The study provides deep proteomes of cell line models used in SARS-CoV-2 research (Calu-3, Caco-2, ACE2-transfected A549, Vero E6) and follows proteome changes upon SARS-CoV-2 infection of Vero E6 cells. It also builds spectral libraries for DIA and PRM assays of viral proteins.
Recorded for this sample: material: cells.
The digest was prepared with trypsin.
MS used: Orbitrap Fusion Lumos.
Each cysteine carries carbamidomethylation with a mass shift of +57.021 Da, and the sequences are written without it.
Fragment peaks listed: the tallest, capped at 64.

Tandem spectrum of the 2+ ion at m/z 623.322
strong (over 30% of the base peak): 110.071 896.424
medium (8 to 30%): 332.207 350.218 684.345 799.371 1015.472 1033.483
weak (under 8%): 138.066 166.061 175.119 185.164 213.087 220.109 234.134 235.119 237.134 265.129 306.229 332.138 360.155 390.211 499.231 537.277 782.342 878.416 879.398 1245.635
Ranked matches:
1. LVHPDFFSQR - confident
PTMs: none; Cleavages seen: 7 of 9; Neutral mass: 1244.629 Da; Order not shown by the fragments: L1-V2, S8-Q9
Identified fragments: y1 at 175.119, y3 at 390.211, y4 at 537.277, y5 at 684.345, y6 at 799.371, y7 at 896.424, y8 at 1033.483, b3 at 350.218, y6-NH3 at 782.342, y7-H2O at 878.416, y7-NH3 at 879.398, y8-H2O at 1015.472, b3-H2O at 332.207, a2 at 185.164, precursor at 1245.635, internal-PD at 213.087, internal-HP at 235.119, internal-VH at 237.134, internal-PDF at 360.155, immonium H at 110.071